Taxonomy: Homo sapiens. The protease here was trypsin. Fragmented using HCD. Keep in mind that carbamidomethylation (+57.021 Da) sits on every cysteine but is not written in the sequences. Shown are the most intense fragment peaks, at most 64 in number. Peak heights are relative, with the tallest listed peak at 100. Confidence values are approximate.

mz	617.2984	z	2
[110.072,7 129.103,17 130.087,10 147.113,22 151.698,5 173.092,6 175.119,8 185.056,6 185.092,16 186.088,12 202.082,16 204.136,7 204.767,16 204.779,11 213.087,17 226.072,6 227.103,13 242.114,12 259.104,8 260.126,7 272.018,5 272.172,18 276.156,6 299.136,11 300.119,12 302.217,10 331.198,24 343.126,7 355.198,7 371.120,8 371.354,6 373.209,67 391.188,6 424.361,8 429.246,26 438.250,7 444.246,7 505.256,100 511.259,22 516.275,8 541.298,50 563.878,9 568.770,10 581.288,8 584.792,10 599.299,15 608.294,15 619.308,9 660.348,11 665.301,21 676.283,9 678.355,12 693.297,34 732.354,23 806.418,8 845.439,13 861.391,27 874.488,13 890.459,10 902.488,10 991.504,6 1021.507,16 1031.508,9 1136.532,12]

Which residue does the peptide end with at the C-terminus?
Lysine [K].

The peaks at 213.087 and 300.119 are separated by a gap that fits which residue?
Observed 87.032, residue mass 87.032, matched to serine (S).

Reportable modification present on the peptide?
The answer is no.

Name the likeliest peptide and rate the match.
PDSQQHPAPEK, 99%

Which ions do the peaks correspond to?
imm(H) = 110.072, y1-18 = 129.103, y1-17 = 130.087, y1 = 147.113, a2 = 185.092, b2 = 213.087, int PE = 227.103, y2 = 276.156, b3 = 300.119, y3-18 = 355.198, y3 = 373.209, y4 = 444.246, y9^2 = 511.259, y5 = 541.298, y10^2 = 568.770, prec-18^2 = 608.294, y6-18 = 660.348, a6 = 665.301, y6 = 678.355, b6 = 693.297, y7 = 806.418, b8 = 861.391, y9 = 1021.507, y10 = 1136.532

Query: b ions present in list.
b2, b3, b6 and b8.

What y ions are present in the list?
y1, y2, y3, y4, y5, y6, y7, y9 and y10.

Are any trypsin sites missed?
No, none.

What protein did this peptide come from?
Bromodomain-containing protein 4 (BRD4, O60885), residues 336 to 346.